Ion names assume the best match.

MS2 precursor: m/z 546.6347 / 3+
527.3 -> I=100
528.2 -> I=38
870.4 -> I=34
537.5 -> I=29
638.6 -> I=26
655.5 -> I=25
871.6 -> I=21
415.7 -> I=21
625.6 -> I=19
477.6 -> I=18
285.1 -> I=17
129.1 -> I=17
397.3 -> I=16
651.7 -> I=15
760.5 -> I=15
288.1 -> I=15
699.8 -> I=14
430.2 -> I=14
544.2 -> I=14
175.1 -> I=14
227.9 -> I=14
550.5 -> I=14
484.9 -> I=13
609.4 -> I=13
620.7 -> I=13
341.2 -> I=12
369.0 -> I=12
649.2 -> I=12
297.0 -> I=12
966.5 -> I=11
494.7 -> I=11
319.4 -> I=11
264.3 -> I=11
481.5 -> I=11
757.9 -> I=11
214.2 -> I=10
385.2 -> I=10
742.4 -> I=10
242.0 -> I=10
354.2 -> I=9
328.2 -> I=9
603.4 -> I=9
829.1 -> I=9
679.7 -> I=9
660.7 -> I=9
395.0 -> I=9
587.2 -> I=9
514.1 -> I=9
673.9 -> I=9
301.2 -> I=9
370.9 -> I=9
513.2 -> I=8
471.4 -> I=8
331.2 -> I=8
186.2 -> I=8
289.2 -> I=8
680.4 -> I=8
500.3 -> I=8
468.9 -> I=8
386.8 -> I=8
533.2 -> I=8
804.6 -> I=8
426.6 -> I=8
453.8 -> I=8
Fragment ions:
175.1: y1
264.3: y5²⁺
328.2: y6²⁺
331.2: y3
385.2: y7²⁺
397.3: b4
426.6: b8-H2O²⁺
430.2: y4
527.3: y5
528.2: y5 isotope
655.5: y6
673.9: b13-H2O²⁺
742.4: b7
870.4: b8
871.6: b8 isotope
Likeliest peptide: IPSVTDEQIQPVGVR
Probability: 0.99
PTMs: none
Theoretical neutral mass: 1636.8784 Da
Precursor error: +2.3 ppm
Explained intensity: 36%
Bond coverage: 8 of 14
Residues whose order the peaks leave open: I1-V4, T5-E7, G13-V14

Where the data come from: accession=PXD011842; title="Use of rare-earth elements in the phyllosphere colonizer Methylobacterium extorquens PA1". Sample species: Methylorubrum extorquens PA1. The sample: strain: PA1; material: bacterial cells; setting: in planta (Arabidopsis thaliana phyllosphere). Cleavage enzyme: trypsin. Run on Orbitrap Fusion, fragmented with HCD. The fragment scans are low resolution (about ±0.5 m/z).